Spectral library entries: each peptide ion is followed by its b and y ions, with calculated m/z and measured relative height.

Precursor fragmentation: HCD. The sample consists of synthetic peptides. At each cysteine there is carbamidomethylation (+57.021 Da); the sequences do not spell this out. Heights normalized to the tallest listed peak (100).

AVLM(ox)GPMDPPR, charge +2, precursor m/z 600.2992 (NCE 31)
171.113 (17.00%) [b2] 175.119 (10.00%) [y1] 272.172 (3.00%) [y2] 284.197 (18.01%) [b3] 356.676 (4.00%) [y6++] 369.224 (100.00%) [y3]
431.232 (5.00%) [b4] 458.704 (8.00%) [y8++] 484.251 (3.00%) [y4] 488.254 (3.00%) [b5] 515.246 (10.00%) [y9++] 712.345 (15.00%) [y6]
769.366 (56.98%) [y7] 831.374 (2.00%) [b8] 916.402 (16.00%) [y8] 1029.486 (9.00%) [y9]

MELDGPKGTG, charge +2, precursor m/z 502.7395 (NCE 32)
177.087 (5.00%) [y2] 261.090 (100.00%) [b2] 362.203 (8.00%) [y4] 374.174 (6.00%) [b3] 459.256 (24.00%) [y5] 516.278 (68.02%) [y6]
631.305 (49.00%) [y7] 744.389 (75.00%) [y8] 873.431 (24.00%) [y9]

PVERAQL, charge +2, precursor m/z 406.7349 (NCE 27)
132.102 (8.00%) [y1] 197.128 (15.00%) [b2] 241.640 (1.00%) [b4++] 277.158 (2.00%) [b5++] 326.171 (2.00%) [b3] 341.188 (18.01%) [b6++]
482.272 (3.00%) [b4] 487.299 (8.00%) [y4] 553.309 (5.00%) [b5] 616.341 (100.00%) [y5] 681.368 (12.00%) [b6] 715.410 (99.02%) [y6]

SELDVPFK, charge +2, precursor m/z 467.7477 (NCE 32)
147.113 (10.00%) [y1] 217.082 (46.00%) [b2] 294.181 (13.00%) [y2] 330.166 (2.00%) [b3] 391.234 (100.00%) [y3] 445.193 (3.00%) [b4]
490.302 (31.01%) [y4] 605.329 (20.00%) [y5] 718.413 (38.99%) [y6] 847.456 (2.00%) [y7]

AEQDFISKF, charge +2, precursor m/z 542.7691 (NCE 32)
166.086 (30.00%) [y1] 201.087 (79.00%) [b2] 294.181 (47.00%) [y2] 321.186 (3.00%) [y5++] 329.146 (13.00%) [b3] 381.213 (100.00%) [y3]
442.729 (6.00%) [y7++] 444.173 (15.00%) [b4] 460.230 (3.00%) [b8++] 494.297 (42.99%) [y4] 591.241 (13.00%) [b5] 641.366 (36.01%) [y5]
704.325 (3.00%) [b6] 756.393 (48.00%) [y6] 791.357 (2.00%) [b7] 884.451 (52.98%) [y7] 1013.494 (5.00%) [y8]

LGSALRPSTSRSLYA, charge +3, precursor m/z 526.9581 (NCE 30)
171.113 (12.00%) [b2] 253.118 (2.00%) [y2] 258.145 (2.00%) [b3] 569.304 (2.00%) [y10++] 625.846 (11.00%) [y11++] 661.365 (12.00%) [y12++]
663.878 (2.00%) [b13++] 696.367 (2.00%) [y6] 704.881 (52.00%) [y13++] 733.392 (100.00%) [y14++] 745.410 (2.00%) [b14++] 981.500 (2.00%) [y9]

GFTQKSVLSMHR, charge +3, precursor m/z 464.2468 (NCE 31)
156.593 (2.00%) [y2++] 175.119 (32.01%) [y1] 205.097 (14.00%) [b2] 222.113 (3.00%) [y3++] 265.629 (12.00%) [y4++] 306.145 (3.00%) [b3]
312.178 (18.01%) [y2] 322.171 (10.00%) [y5++] 415.221 (2.00%) [y7++] 434.203 (2.00%) [b4] 443.218 (24.00%) [y3] 479.269 (16.00%) [y8++]
530.250 (100.00%) [y4] 543.298 (5.00%) [y9++] 562.298 (4.00%) [b5] 593.822 (30.00%) [y10++] 643.334 (42.99%) [y5] 649.330 (11.00%) [b6]
742.403 (9.00%) [y6] 748.399 (12.00%) [b7] 829.435 (24.00%) [y7] 861.483 (1.00%) [b8] 957.530 (10.00%) [y8]

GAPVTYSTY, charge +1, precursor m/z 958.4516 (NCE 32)
182.081 (11.00%) [y1] 226.119 (12.00%) [b3] 283.129 (60.01%) [y2] 325.187 (18.01%) [b4] 370.161 (10.00%) [y3] 426.235 (100.00%) [b5]
533.224 (24.00%) [y4] 589.298 (42.99%) [b6] 676.330 (7.00%) [b7] 777.378 (8.00%) [b8]

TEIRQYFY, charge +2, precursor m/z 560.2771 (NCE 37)
182.081 (100.00%) [y1] 231.098 (31.01%) [b2] 314.674 (5.00%) [b5++] 329.150 (12.00%) [y2] 344.182 (2.00%) [b3] 445.232 (3.00%) [y6++]
469.740 (13.00%) [b7++] 500.283 (37.01%) [b4] 628.341 (52.00%) [b5] 776.373 (15.00%) [y5] 791.405 (54.98%) [b6] 889.457 (34.01%) [y6]
938.473 (13.00%) [b7] 1018.499 (5.00%) [y7]